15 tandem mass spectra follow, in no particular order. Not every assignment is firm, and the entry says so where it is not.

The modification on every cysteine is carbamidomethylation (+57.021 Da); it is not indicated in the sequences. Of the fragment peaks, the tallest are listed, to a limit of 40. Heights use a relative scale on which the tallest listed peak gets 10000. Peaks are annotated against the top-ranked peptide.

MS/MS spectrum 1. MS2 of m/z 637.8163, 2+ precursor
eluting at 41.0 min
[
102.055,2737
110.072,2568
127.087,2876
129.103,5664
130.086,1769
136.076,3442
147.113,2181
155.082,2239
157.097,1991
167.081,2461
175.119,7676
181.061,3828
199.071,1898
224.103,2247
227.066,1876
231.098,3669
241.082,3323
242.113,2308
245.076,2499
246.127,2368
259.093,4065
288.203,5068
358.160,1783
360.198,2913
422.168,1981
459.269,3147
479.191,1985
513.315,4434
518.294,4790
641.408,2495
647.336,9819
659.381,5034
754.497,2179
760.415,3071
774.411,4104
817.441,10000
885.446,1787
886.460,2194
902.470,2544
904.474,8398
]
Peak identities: y1 175.119 | y6 659.381 | y7 774.411 | b2 259.093 | a2 231.098 | b2-H2O 241.082 | y4 459.269 | y3 360.198 | a1 102.055 | y8 902.470 | y8-NH3 885.446
Call: EEIQDSLVGQR as its M+1 isotope, probability 55%; or EEIQ[+0.9840]DSLVGQR, probability 30%
A deamidated peptide is hard to tell from a heavier isotope of the unmodified one.
Likely also present: ESGPSGIETELR (2+, m/z 637.81): y2 288.203 | y4 518.294 | y5 647.336 | y6 760.415 | y7 817.441 | y8 904.474

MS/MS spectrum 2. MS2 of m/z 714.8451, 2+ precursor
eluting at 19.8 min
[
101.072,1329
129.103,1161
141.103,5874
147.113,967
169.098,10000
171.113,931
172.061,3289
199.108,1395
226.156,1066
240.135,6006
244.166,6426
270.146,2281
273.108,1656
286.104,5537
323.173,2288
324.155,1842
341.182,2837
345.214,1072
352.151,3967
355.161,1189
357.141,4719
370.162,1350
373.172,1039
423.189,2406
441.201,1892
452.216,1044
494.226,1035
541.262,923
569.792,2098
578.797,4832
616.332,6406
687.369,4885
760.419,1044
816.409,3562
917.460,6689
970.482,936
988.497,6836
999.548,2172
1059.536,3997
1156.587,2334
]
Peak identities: int(PA) 169.098 | y10 988.497 | y9 917.460 | y2 244.166 | y6 616.332 | int(PAA) 240.135 | int(PA-CO) 141.103 | y7 687.369 | y12(2+) 578.797 | y11 1059.536 | b3-H2O 352.151 | y8 816.409 | b1 172.061 | int(TPAA) 341.182 | b4-H2O 423.189 | y12 1156.587 | int(TPA) 270.146 | y12-H2O(2+) 569.792 | b4 441.201 | b2 273.108 | int(TP) 199.108 | b3 370.162 | y1-H2O 129.103 | y3 345.214 | y2-H2O 226.156 | int(AATE) 373.172 | b5-H2O 494.226 | y1 147.113 | y10-H2O 970.482 | int(TP-CO) 171.113 | int(PAATEA) 541.262
Call: [+42.0106]-ETPAATEAPSSTPK, probability 99%

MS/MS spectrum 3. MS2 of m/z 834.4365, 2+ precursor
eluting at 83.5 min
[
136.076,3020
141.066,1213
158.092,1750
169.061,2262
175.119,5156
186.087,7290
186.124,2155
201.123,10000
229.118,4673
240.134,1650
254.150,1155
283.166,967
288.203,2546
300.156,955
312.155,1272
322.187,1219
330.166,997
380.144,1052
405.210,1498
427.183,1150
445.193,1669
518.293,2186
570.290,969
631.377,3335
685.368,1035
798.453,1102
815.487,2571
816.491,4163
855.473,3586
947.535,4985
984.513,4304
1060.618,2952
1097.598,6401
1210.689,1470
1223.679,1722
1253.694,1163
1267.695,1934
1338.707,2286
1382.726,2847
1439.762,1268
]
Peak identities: b2 186.087 | y9 1097.598 | y1 175.119 | y8 984.513 | y7 855.473 | Y immonium 136.076 | y12 1382.726 | b2-NH3 169.061 | y11 1267.695 | a2 158.092 | y10 1210.689 | y2 322.187 | y6 798.453 | y5 685.368 | b6 570.290 | int(LEG) 300.156
Call: ANVDGLLEGLTYVFR as its M+1 isotope, probability 85%

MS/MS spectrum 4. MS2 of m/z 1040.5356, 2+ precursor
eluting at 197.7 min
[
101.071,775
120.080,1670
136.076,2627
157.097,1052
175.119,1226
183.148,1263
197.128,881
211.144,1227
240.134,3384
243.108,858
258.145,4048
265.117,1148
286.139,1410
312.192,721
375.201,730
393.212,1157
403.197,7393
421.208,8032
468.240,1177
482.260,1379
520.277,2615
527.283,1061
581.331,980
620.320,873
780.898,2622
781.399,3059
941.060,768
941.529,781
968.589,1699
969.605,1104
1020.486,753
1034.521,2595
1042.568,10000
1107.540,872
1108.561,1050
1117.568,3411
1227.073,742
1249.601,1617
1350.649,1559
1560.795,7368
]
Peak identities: b3 421.208 | b3-H2O 403.197 | y16 1560.795 | b2 258.145 | y11-H2O 1117.568 | b2-H2O 240.134 | y16(2+) isotope 781.399 | Y immonium 136.076 | y16(2+) 780.898 | b4 520.277 | y10 1034.521 | y13 1249.601 | y14 1350.649 | int(TPS) 286.139 | int(PI-CO) 183.148 | int(PI) 211.144 | a3 393.212 | int(TY) 265.117 | int(PITGGT) 527.283 | b1 157.097 | int(VP) 197.128 | y6 620.320 | int(PIT) 312.192
Call: [+43.0058]-ITYVPITGGTPSMVTVDGTK, probability 90%

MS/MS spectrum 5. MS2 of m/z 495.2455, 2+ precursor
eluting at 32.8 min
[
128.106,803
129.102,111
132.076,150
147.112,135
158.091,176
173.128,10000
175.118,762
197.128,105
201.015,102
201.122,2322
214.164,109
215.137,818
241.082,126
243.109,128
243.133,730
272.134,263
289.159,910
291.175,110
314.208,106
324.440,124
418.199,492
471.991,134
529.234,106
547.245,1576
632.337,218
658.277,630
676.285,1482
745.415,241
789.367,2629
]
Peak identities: a2 173.128 | y6 789.367 | b2 201.122 | y4 547.245 | y5 676.285 | y2 289.159 | int(LQ[+0.9840]-CO) 215.137 | y1 175.118 | int(LQ[+0.9840]) 243.133 | y5-H2O 658.277 | y3 418.199 | y2-NH3 272.134 | y1-NH3 158.091 | b3 314.208 | y4-H2O 529.234
Call: SILQ[+0.9840]EENR, probability 99%

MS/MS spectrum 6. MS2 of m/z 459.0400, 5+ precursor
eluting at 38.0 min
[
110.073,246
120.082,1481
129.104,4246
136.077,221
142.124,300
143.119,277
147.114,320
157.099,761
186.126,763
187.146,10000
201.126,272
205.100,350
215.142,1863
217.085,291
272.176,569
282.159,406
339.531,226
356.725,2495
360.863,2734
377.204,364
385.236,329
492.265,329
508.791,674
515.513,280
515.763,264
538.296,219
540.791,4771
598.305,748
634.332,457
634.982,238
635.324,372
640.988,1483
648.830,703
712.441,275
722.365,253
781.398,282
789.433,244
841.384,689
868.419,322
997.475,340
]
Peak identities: a2 187.146 | y9(2+) 540.791 | y1-H2O 129.104 | y9(3+) 360.863 | b2 215.142 | y16(3+) 640.988 | F immonium 120.082 | int(GK) 186.126 | int(GV) 157.099 | y10(2+) 598.305 | y11(2+) 648.830 | y9-CH4SO(2+) 508.791 | y8(2+) 492.265 | y14(2+) 868.419 | y1 147.114 | int(TD) 217.085 | y12(2+) 722.365 | H immonium 110.073 | y6 789.433 | Y immonium 136.077
Call: TIGVGKYEFTDPGHPREM[+15.9949]LK, probability 99%

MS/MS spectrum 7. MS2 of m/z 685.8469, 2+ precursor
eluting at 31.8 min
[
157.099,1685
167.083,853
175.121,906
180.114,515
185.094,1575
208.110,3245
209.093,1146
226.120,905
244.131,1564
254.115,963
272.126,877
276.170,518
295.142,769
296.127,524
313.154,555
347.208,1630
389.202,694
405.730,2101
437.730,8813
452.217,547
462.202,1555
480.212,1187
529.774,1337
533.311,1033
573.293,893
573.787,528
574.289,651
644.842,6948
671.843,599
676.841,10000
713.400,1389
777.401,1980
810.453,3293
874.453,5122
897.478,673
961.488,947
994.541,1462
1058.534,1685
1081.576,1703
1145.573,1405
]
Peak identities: p-H2O(2+) 676.841 | y8(2+) 437.730 | y8 874.453 | y8-CH4SO 810.453 | b2-H2O 208.110 | y8-CH4SO(2+) 405.730 | y7 777.401 | y11-CH4SO 1081.576 | int(PS-CO) 157.099 | y10 1058.534 | y3 347.208 | int(PS) 185.094 | y10-CH4SO 994.541 | y11 1145.573 | y7-CH4SO 713.400 | y10(2+) 529.774 | b5-NH3 480.212 | b2-NH3 209.093 | y5 533.311 | int(SPS-H2O) 254.115 | y9 961.488 | y1 175.121 | b2 226.120 | y11(2+) 573.293 | int(SPS) 272.126 | int(PS-H2O) 167.083 | b3-H2O 295.142 | y7(2+) 389.202 | b3 313.154 | b3-NH3 296.127 | y2 276.170
Call: QPSPSPPM[+15.9949]SVATR, probability 99%

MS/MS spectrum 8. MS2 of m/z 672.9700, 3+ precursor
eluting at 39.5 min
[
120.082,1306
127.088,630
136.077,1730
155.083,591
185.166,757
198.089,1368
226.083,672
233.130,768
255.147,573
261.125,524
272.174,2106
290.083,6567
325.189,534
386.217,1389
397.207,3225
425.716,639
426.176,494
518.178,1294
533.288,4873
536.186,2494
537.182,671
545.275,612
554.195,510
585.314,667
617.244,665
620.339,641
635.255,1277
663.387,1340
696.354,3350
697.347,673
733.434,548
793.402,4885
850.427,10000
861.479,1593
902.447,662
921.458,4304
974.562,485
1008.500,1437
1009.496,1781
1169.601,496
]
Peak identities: y7 850.427 | b2 290.083 | y6 793.402 | y4 533.288 | y8 921.458 | y5 696.354 | y6(2+) 397.207 | b4-H2O 536.186 | y2 272.174 | y9 isotope 1009.496 | Y immonium 136.077 | y9 1008.500 | y3 386.217 | F immonium 120.082 | b5-H2O 635.255 | int(PY-CO) 233.130 | y7(2+) 425.716 | int(GP-CO) 127.088 | int(GP) 155.083 | y2-NH3 255.147 | int(PY) 261.125 | b4 554.195
Call: [+43.0058]-N[+0.9840]MYTVQNNSAGPYFNPR, probability 99%

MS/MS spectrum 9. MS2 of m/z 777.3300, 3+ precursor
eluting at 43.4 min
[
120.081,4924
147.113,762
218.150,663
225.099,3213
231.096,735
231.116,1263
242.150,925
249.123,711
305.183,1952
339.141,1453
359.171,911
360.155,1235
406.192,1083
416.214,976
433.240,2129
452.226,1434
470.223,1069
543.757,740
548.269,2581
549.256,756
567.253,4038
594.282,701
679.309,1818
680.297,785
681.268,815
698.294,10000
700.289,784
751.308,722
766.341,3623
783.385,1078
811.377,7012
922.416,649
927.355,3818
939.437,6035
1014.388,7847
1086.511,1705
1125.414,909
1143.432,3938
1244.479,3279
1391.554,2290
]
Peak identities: b6 698.294 | y9 1014.388 | b7 811.377 | b8 939.437 | F immonium 120.081 | b5 567.253 | y10 1143.432 | y8 927.355 | y11 1244.479 | b2 225.099 | y12 1391.554 | y3 305.183 | b9 1086.511 | b3 339.141 | b4 452.226 | b7(2+) 406.192 | a7 783.385 | b8(2+) 470.223 | y4-H2O 416.214 | int(IQ) 242.150 | y10-H2O 1125.414 | b6-NH3 681.268 | y6 680.297 | y1 147.113 | y5 549.256 | b9(2+) 543.757 | int(TE) 231.096 | y13-H2O(2+) 751.308 | int(FT) 249.123 | b10(2+) 594.282 | y2 218.150 | b8-NH3 922.416
Call: SHNLDMIQFTESCSMDQ[+0.9840]SAK, probability 99%

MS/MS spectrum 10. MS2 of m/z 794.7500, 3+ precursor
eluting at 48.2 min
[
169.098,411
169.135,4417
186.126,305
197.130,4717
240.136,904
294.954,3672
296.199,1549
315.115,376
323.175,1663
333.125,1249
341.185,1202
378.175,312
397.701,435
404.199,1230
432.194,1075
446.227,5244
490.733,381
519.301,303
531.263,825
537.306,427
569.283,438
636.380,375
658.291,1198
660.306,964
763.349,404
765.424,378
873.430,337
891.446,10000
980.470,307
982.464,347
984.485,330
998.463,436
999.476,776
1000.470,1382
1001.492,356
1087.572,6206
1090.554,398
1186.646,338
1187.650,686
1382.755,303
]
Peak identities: y8 891.446 | y10 1087.572 | y8(2+) 446.227 | int(PV) 197.130 | int(PV-CO) 169.135 | int(PPQ) 323.175 | int(PVV) 296.199 | b10 1000.470 | b3 333.125 | a4 404.199 | int(PAAT) 341.185 | b4 432.194 | b6 660.306 | int(PAA) 240.136 | b5 531.263 | y5 569.283 | y7(2+) 397.701 | int(PAATPV) 537.306 | int(PA) 169.098 | b3-H2O 315.115 | b10-H2O 982.464 | y11 1186.646 | y8-H2O 873.430 | y13 1382.755
Call: MSNVVEPAATPVVPVPPQMGSFK, probability 90%

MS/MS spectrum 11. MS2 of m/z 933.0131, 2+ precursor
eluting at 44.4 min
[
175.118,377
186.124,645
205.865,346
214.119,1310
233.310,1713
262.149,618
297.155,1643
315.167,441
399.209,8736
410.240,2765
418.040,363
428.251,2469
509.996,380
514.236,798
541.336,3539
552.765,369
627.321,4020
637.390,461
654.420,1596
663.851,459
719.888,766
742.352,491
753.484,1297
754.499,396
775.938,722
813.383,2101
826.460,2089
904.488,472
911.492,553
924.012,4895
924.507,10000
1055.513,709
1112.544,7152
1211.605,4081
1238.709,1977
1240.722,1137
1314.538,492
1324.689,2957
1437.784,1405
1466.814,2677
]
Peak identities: p-NH3(2+) 924.507 | y3 399.209 | y10 1112.544 | p-H2O(2+) 924.012 | y11 1211.605 | y5 627.321 | b5 541.336 | y12 1324.689 | b4-H2O 410.240 | b14 1466.814 | b4 428.251 | y7 813.383 | y15(2+) 826.460 | b12 1238.709 | b3-H2O 297.155 | b6 654.420 | y13 1437.784 | b2 214.119 | b7 753.484 | y4 514.236 | y14(2+) 775.938 | y9 1055.513 | a2 186.124 | y2 262.149 | y6 742.352 | b6-NH3 637.390 | b3 315.167 | y1 175.118
Call: NVTLILVGNKADLDHSR, probability 99%

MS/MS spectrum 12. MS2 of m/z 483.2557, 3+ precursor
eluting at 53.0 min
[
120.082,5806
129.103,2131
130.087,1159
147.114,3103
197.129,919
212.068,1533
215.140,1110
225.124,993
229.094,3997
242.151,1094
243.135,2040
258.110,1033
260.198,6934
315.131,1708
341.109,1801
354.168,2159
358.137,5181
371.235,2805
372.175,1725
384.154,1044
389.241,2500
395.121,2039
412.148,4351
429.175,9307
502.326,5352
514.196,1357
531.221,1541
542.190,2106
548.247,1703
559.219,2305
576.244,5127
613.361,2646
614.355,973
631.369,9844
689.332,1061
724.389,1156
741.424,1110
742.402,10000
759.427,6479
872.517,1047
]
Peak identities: y6-NH3 742.402 | y5 631.369 | b4 429.175 | y2 260.198 | y6 759.427 | F immonium 120.082 | y4 502.326 | b3 358.137 | b5 576.244 | b4-NH3 412.148 | b2 229.094 | y1 147.114 | y3-H2O 371.235 | y5-H2O 613.361 | y3 389.241 | b5-NH3 559.219 | int(ELE-H2O) 354.168 | y1-H2O 129.103 | int(EL) 243.135 | b3-NH3 341.109 | int(ELE) 372.175 | int(NEA) 315.131 | a5 548.247 | b2-NH3 212.068 | y1-NH3 130.087 | int(EL-CO) 215.140 | y6-H2O 741.424 | int(LQ) 242.151 | b6 689.332 | y7 872.517 | int(QE) 258.110 | int(EL-H2O) 225.124
Call: NNEAFLQELELK, probability 99%

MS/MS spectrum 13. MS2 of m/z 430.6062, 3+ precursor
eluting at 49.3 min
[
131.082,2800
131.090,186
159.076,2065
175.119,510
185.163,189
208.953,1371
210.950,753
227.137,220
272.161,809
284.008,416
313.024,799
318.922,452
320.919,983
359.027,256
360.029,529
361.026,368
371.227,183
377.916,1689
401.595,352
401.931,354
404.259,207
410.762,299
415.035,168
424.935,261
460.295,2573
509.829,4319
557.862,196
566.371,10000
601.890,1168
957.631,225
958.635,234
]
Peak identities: y9(2+) 566.371 | y8(2+) 509.829 | a2 131.082 | y7(2+) 460.295 | b2 159.076 | y9(3+) 377.916 | y10(2+) 601.890 | b3 272.161 | y1 175.119 | y10(3+) isotope 401.931 | y10(3+) 401.595 | y6(2+) 410.762 | p-NH3(3+) 424.935 | y3 404.259 | y9-NH3(2+) 557.862 | b4 371.227
Call: SALVVRFLTKR, probability 99%

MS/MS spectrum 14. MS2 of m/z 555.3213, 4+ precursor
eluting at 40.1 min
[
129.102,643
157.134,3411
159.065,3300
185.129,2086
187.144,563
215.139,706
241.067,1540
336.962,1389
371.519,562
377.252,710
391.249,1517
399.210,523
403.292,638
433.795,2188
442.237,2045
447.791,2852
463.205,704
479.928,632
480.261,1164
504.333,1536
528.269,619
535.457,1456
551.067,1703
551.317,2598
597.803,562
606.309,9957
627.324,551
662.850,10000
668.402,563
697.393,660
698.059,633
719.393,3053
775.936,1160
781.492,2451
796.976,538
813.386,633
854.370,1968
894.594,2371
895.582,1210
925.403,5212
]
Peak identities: y12(2+) 662.850 | y11(2+) 606.309 | y13(2+) 719.393 | b8(2+) 447.791 | p-NH3(4+) isotope 551.317 | b7 781.492 | y12(3+) 442.237 | p-NH3(4+) 551.067 | b9(2+) 504.333 | b7(2+) 391.249 | y14(2+) 775.936 | int(TL) 215.139 | y19(3+) 697.393 | y7 813.386 | y13(3+) 479.928 | y9(2+) 528.269 | int(TL-CO) 187.144 | b6 668.402 | y10(3+) 371.519 | y11-NH3(2+) 597.803 | y5 627.324 | y3 399.210
Call: KPKNVTLILVGNKADLDHSR, probability 99%

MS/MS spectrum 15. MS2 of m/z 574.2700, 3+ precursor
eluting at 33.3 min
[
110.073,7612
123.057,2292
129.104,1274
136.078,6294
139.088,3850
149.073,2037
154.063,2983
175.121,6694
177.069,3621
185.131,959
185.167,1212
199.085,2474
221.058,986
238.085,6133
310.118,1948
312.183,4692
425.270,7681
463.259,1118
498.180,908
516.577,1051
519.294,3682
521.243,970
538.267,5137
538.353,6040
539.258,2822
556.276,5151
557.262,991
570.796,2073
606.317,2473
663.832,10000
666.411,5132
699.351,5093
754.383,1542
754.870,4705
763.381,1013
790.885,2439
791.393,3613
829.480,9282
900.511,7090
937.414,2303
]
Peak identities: y6 829.480 | y3 425.270 | H immonium 110.073 | y7 900.511 | y1 175.121 | Y immonium 136.078 | y4 538.353 | y5 666.411 | y2 312.183 | y8(2+) 519.294
Call: HQ[+0.9840]ADACHAYQIIHR, probability 75%; or HQADACHAYQIIHR as its M+1 isotope, probability 15%
A deamidated peptide is hard to tell from a heavier isotope of the unmodified one.

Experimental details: The sample comes from Homo sapiens. Digestion enzyme: trypsin. Fragmentation by HCD.